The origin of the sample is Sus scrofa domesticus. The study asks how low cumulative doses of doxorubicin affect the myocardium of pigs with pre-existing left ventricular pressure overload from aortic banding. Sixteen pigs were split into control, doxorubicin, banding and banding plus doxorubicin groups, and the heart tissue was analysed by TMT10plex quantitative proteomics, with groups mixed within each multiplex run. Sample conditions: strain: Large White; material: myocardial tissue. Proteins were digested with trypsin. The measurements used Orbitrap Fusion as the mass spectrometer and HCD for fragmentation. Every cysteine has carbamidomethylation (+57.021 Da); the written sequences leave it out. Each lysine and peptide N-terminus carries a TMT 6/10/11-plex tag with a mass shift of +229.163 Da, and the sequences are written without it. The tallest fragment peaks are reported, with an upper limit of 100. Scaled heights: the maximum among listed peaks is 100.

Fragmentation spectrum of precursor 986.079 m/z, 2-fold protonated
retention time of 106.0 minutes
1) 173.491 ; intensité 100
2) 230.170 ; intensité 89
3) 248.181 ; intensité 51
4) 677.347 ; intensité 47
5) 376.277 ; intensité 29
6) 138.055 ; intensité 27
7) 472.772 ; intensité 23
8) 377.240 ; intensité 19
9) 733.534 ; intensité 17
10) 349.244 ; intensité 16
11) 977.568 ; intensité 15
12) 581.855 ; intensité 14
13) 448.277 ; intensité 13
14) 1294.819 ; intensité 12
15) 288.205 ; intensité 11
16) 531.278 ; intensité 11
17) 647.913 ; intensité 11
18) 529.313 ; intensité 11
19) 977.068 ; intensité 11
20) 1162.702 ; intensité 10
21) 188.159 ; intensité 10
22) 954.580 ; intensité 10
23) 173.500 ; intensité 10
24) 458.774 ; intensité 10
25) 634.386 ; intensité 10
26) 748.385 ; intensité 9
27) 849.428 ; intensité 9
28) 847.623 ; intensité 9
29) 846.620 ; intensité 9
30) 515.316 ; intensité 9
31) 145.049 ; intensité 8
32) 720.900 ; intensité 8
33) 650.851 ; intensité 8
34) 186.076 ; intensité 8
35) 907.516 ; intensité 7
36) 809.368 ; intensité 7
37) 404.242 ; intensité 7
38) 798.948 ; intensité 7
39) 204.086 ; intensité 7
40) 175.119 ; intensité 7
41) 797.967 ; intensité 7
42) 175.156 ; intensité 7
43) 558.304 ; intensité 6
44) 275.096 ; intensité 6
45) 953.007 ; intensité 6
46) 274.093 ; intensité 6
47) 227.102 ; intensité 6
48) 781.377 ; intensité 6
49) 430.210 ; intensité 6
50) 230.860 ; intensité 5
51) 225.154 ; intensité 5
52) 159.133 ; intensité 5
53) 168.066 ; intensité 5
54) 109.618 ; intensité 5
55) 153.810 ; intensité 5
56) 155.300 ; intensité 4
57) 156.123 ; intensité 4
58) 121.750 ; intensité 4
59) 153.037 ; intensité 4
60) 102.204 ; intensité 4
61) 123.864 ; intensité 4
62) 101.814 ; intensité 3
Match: FANDATFEIKK
Chance of being right: 0.99
Modified residues: only the fixed ones; Molecular formula: C83[13C]12H150N17[15N]3O24; Calculated mass: 1970.1445 Da; Share of listed intensity explained: 39%; Backbone bonds with an ion: 8 of 10; Cleavage: one end was not made by the enzyme; Order not shown by the fragments: N3-D4, F7-E8
Fragment matches: 230.170 whole tag | 349.244 a1 | 376.277 y1 | 377.240 b1 | 448.277 b2 | 647.913 y7++ | 677.347 b4 | 733.534 y2 | 748.385 b5 | 797.967 y10++ | 846.620 y3 | 847.623 y3 iso1 | 849.428 b6 | 977.068 prec-H2O++ | 977.568 prec-NH3++ | 1294.819 y7